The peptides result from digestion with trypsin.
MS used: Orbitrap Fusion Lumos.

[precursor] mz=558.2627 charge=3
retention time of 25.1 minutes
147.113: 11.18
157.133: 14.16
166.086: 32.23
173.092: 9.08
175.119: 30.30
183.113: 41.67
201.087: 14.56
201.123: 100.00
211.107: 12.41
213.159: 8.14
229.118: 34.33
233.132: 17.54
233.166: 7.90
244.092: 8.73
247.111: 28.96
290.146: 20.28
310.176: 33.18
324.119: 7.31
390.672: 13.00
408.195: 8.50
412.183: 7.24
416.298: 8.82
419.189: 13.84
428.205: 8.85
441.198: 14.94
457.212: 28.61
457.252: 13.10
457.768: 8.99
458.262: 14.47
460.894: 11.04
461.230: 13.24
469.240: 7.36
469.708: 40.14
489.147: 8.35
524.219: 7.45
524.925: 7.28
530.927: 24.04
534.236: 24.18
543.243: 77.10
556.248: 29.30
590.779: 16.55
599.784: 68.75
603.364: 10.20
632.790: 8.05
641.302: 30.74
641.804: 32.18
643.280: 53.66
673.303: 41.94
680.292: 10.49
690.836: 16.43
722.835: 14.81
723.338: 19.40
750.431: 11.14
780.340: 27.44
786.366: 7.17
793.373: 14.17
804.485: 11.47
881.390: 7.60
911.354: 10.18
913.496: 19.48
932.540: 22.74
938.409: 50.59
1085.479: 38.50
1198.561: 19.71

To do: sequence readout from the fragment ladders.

With a charge of 3+, the precursor at m/z 558.2627 amounts to 1671.766 Da as a neutral molecule.

Take water plus a proton (19.018) as the start and read the y series from the C-terminus:
y1 175.119: +156.101 = R
y2 290.146: +115.027 = D
y3 419.189: +129.043 = E
y4 556.248: +137.059 = H
y5 643.280: +87.032 = S
y6 780.340: +137.060 = H
y7 881.390: +101.050 = T
y8 938.409: +57.019 = G
y9 1085.479: +147.070 = F
y10 1198.561: +113.082 = L/I
Beyond the last y ion, up to the whole peptide (MH+): 474.21 = a gap, not read here

Putting the steps together: (474.21 Da)LFGTHSHEDR. This is not a full sequence. Each L may be isoleucine.

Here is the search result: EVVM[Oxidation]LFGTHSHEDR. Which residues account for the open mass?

The gap of 474.21 is EVVM[Oxidation], calculated 474.215.
Whole peptide: calculated 1671.768 Da, measured 1671.766.

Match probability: 0.99
Fragment matches: 201.123 [a2+]; 543.243 [y9++]; 599.784 [y10++]; 643.280 [y5+]; 938.409 [y8+]; 673.303 [y11++]; 469.708 [y8++]; 1085.479 [y9+]; 229.118 [b2+]; 310.176 [b3-H2O+]; 641.804 [y11-CH4SO++ isotope]; 641.302 [y11-CH4SO++]; 175.119 [y1+]; 556.248 [y4+]; 247.111 [int VM[Oxidation]]; 457.212 [b4-H2O+]; 780.340 [y6+]; 534.236 [y9-H2O++]; 290.146 [y2+]; 1198.561 [y10+]; 723.338 [y12++ isotope]; 590.779 [y10-H2O++]; 690.836 [y12-CH4SO++]; 441.198 [y7++]; 722.835 [y12++]; 419.189 [y3+]; 390.672 [y6++]; 211.107 [b2-H2O+]; 408.195 [int M[Oxidation]LF]; 881.390 [y7+]